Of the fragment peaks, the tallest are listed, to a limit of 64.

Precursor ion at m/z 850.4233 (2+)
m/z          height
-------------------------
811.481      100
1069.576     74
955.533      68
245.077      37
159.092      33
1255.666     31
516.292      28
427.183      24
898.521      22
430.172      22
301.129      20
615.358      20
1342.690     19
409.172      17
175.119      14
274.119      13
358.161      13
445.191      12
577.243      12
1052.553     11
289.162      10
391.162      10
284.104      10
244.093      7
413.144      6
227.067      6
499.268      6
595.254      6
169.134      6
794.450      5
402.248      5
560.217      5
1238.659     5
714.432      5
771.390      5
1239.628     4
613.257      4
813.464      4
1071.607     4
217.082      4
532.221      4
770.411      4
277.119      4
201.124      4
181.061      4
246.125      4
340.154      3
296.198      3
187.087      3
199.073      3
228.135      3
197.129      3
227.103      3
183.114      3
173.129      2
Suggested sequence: EDLSWNGSPVVNLNR
Match probability: 0.99
Backbone bonds with an ion: 13 of 14
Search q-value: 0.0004
Observed mass: 1698.832 Da
Residues whose order the peaks leave open: E1-D2
Peak labels: 175.119 = y1 +R, 289.162 = y2 +N, 402.248 = y3 +L, 516.292 = y4 +N, 615.358 = y5 +V, 714.432 = y6 +V, 811.481 = y7 +P, 898.521 = y8 +S, 955.533 = y9 +G, 1069.576 = y10 +N, 1255.666 = y11 +W, 1342.690 = y12 +S, 245.077 = b2 +ED, 358.161 = b3 +L, 445.191 = b4 +S, 499.268 = y4-NH3, 794.450 = y7-NH3, 1052.553 = y10-NH3, 227.067 = b2-H2O, 340.154 = b3-H2O, 427.183 = b4-H2O, 613.257 = b5-H2O, 217.082 = a2, 169.134 = int(PV-CO), 173.129 = int(LS-CO), 183.114 = int(LS-H2O), 197.129 = int(PV), 201.124 = int(LS), 228.135 = int(NL), 246.125 = int(SW-CO), 274.119 = int(SW), 296.198 = int(PVV), 301.129 = int(WN), 159.092 = immonium W

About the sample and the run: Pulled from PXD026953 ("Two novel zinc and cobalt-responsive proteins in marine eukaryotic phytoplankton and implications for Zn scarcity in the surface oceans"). Conditions of this sample: organism: Thalassiosira pseudonana; strain: CCMP1335; material: whole cells; treatment: cobalt added (no zinc); time: log phase; medium: EDTA-buffered trace metal seawater medium. Proteolysis: trypsin. Note that the instrument was Q Exactive.